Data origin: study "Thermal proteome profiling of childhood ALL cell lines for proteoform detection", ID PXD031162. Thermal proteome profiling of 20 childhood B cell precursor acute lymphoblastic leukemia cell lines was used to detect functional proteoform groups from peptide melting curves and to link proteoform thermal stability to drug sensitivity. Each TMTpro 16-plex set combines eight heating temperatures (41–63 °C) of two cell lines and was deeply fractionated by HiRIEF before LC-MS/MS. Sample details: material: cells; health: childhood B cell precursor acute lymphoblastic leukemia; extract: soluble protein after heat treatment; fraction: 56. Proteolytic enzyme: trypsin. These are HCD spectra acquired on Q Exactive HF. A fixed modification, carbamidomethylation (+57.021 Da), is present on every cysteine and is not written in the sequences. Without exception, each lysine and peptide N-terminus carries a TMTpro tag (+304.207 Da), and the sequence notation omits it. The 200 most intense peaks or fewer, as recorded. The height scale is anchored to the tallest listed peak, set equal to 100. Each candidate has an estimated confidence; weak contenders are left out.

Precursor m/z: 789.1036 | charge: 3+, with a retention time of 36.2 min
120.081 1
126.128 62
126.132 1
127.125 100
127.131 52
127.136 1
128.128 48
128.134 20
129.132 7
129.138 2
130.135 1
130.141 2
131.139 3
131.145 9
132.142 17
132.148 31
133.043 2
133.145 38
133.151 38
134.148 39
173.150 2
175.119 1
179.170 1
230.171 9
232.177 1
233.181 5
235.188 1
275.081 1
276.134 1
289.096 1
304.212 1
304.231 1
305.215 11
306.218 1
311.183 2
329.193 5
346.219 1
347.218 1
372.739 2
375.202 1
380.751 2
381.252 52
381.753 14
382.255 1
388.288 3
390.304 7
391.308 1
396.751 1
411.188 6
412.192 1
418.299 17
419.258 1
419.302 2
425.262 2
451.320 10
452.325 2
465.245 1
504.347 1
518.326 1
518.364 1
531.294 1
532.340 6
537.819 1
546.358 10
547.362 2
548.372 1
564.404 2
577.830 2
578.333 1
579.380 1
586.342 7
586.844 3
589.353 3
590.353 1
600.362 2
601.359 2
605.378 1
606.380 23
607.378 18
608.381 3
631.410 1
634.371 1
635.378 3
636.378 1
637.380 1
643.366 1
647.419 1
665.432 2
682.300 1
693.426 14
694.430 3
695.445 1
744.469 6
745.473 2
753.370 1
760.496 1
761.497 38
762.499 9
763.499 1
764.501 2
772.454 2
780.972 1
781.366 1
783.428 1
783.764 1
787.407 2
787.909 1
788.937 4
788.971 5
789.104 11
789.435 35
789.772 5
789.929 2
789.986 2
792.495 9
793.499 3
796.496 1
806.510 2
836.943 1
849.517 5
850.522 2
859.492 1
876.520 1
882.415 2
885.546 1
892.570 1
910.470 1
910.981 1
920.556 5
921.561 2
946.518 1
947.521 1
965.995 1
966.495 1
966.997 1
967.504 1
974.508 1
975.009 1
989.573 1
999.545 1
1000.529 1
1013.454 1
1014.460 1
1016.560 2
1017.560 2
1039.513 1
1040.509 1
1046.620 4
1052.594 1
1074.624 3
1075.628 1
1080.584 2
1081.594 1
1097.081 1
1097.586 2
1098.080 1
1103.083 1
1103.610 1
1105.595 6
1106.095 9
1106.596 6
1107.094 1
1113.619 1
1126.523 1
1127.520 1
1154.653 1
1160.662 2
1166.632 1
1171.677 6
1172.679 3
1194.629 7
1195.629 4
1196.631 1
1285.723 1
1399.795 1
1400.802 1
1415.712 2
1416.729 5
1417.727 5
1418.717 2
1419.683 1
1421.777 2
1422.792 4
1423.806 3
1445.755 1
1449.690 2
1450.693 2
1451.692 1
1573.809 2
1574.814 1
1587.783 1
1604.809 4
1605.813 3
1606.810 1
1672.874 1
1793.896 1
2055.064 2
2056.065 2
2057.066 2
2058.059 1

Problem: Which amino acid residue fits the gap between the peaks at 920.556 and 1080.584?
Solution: Gap 160.028: cysteine (C) with carbamidomethylation, residue mass 160.031.

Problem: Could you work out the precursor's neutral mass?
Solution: 2364.289 Da, found by subtracting 1.00728 from the m/z and multiplying the difference by 3.

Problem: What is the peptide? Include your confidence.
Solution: IQFVGACNPPTDPGRK, probability 99%

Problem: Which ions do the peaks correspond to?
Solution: y1 at 451.320; y2++ at 304.212; y4 at 761.497; y4++ at 381.252; y5 at 876.520; y7 at 1074.624; y7++ at 537.819; y8 at 1171.677; y8++ at 586.342; y9 at 1285.723; y9++ at 643.366; y10 at 1445.755; y12 at 1573.809; y12++ at 787.407; y13 at 1672.874; y13++ at 836.943; y14++ at 910.470; y15++ at 974.508; b1 at 418.299; b2 at 546.358; b3 at 693.426; b4 at 792.495; b5 at 849.517; b6 at 920.556; b7 at 1080.584; b8 at 1194.629; b12 at 1604.809; y3-NH3 at 647.419; y4-NH3 at 744.469; y4-NH3++ at 372.739; y5-NH3 at 859.492; y8-NH3 at 1154.653; y8-NH3++ at 577.830; y15-NH3++ at 965.995; b12-NH3 at 1587.783; a1 at 390.304; a2 at 518.364; a3 at 665.432; a4 at 764.501; a7 at 1052.594; a8 at 1166.632; parent-NH3+++ at 783.428; parent+++ at 789.104; int. CN at 275.081; int. QF at 276.134; int. GAC at 289.096; int. PGR at 311.183; int. QFV at 375.202; int. PPTD at 411.188; immonium F at 120.081; immonium C(cam) at 133.043; whole tag at 305.215; reporter ion at 126.128; reporter ion at 126.132; reporter ion at 127.125; reporter ion at 127.131; reporter ion at 127.136; reporter ion at 128.128; reporter ion at 128.134; reporter ion at 129.132; reporter ion at 129.138; reporter ion at 130.135; reporter ion at 130.141; reporter ion at 131.139; reporter ion at 131.145; reporter ion at 132.142; reporter ion at 132.148; reporter ion at 133.145; reporter ion at 133.151; reporter ion at 134.148; whole tag isotope at 306.218; y4++ isotope at 381.753; y4++ 2nd isotope at 382.255; a1 isotope at 391.308; int. PPTD isotope at 412.192; b1 isotope at 419.302; y1 isotope at 452.325; b2 isotope at 547.362; y8-NH3++ isotope at 578.333; y8++ isotope at 586.844; b3 isotope at 694.430; y4-NH3 isotope at 745.473; y4 isotope at 762.499; y4 2nd isotope at 763.499; parent-NH3+++ isotope at 783.764; y12++ isotope at 787.909; b4 isotope at 793.499; b5 isotope at 850.522; b6 isotope at 921.561; y15-NH3++ isotope at 966.495; y15-NH3++ 2nd isotope at 966.997; y15-NH3++ 3rd isotope at 967.504; y15++ isotope at 975.009; y7 isotope at 1075.628; b7 isotope at 1081.594; y8 isotope at 1172.679; b8 isotope at 1195.629; b8 2nd isotope at 1196.631; y12 isotope at 1574.814; b12 isotope at 1605.813; b12 2nd isotope at 1606.810

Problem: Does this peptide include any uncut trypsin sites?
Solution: The missed-cleavage count is 1, with no cut after R15.

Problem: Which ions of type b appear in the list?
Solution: b1, b2, b3, b4, b5, b6, b7, b8 and b12.